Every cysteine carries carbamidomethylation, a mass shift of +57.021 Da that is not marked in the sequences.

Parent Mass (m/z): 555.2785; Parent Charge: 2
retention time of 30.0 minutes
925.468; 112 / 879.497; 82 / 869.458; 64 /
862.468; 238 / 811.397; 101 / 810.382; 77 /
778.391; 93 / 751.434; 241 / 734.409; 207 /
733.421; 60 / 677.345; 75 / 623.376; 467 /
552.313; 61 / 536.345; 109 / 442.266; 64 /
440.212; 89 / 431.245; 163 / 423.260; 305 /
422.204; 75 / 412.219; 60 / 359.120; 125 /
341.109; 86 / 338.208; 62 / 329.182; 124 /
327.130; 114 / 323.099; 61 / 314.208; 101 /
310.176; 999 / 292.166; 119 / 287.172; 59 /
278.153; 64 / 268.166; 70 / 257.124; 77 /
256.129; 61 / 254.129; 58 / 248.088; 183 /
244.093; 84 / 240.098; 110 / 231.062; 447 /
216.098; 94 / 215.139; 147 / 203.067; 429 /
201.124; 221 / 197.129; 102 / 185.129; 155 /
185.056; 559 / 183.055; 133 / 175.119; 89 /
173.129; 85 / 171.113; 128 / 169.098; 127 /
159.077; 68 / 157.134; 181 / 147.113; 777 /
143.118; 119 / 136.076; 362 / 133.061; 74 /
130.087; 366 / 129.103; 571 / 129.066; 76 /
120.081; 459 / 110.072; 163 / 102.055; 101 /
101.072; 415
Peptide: DDQQSLIYK
Certainty: 99%
Other candidates: none found
Mods: none
Error: +2.2 ppm
Cleavages seen: 7 of 8
Cleavage: one end was not made by the enzyme
Stretches of unproven order: none
Fragment annotation:
- 101.072: Imm-Q
- 129.103: y1-H2O
- 130.087: y1-NH3
- 136.076: Imm-Y
- 147.113: y1
- 173.129: int. SL-CO
- 201.124: int. SL
- 203.067: a2
- 216.098: int. QS
- 231.062: b2
- 244.093: int. DQ
- 257.124: int. QQ
- 292.166: y2-H2O
- 310.176: y2
- 314.208: int. SLI
- 329.182: int. QSL
- 341.109: b3-H2O
- 359.120: b3
- 423.260: y3
- 431.245: y7-H2O++
- 442.266: int. QSLI
- 536.345: y4
- 623.376: y5
- 733.421: y6-H2O
- 734.409: y6-NH3
- 751.434: y6
- 862.468: y7-NH3
- 879.497: y7

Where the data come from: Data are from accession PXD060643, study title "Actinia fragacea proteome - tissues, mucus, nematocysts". Sample: Actinia fragacea. Recorded for this sample: extract: SDT buffer protein extract, trypsin digest. Enzyme: trypsin. The instrument was Q Exactive HF, and the fragmentation method was HCD.